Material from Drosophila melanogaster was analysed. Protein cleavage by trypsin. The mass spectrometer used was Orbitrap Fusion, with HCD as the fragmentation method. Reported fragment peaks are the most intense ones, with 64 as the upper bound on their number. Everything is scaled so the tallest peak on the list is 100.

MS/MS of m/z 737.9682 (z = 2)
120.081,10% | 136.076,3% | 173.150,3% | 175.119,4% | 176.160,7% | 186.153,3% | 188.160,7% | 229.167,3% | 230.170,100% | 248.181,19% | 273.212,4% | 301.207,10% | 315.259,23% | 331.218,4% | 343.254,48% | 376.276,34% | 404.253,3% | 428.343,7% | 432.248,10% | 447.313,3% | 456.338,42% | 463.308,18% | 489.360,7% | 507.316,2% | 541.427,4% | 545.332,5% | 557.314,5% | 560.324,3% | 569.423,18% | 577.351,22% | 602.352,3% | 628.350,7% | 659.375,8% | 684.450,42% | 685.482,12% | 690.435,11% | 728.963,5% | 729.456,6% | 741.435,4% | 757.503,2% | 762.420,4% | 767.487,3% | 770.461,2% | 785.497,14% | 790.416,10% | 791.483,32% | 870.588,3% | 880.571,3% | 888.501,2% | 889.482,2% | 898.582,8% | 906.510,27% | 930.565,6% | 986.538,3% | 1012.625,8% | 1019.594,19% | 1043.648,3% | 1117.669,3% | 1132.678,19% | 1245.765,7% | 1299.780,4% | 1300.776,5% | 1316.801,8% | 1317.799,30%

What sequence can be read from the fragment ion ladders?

The precursor ion (m/z 737.9682, charge 2+) has a neutral mass of 1473.922 Da.

For the y series, read from the C-terminus and start from water plus a proton (19.018):
y1 376.276: +357.258 = K(+229.16)
y2 463.308: +87.032 = S
y3 577.351: +114.043 = N
y4 690.435: +113.084 = L/I
y5 791.483: +101.048 = T
y6 906.510: +115.027 = D
y7 1019.594: +113.084 = L/I
y8 1132.678: +113.084 = L/I
Gap from the last y ion to MH+: 342.25 = L/I with the terminal +229.16

Beginning at a proton (1.007), read the b ions from the N-terminus:
b1 343.254: +342.247 = L/I with the terminal +229.16
b2 456.338: +113.084 = L/I
b3 569.423: +113.085 = L/I
b4 684.450: +115.027 = D
b5 785.497: +101.047 = T
b6 898.582: +113.085 = L/I
b7 1012.625: +114.043 = N
The whole peptide (MH+ - H2O) lies 444.29 above the last b ion, matching a gap that fits K(+229.16) + S (order open)

(+229.16)-LLIDTLNSK(+229.16) matches; calculated mass 1473.917 Da. Note that the steps do not separate L from I.

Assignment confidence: almost certain
Annotated peaks: y1 376.28, y2 463.31, y3 577.35, y4 690.44, y5 791.48, y6 906.51, y7 1019.59, y8 1132.68, b1 343.25, b2 456.34, b3 569.42, b4 684.45, b5 785.50, b6 898.58, b7 1012.63, y3-NH3 560.32, y6-H2O 888.50, y6-NH3 889.48, b5-H2O 767.49, b6-H2O 880.57, a1 315.26, a2 428.34, a3 541.43, a5 757.50, a6 870.59, prec-H2O++ 728.96, prec-NH3++ 729.46, intact tag 230.17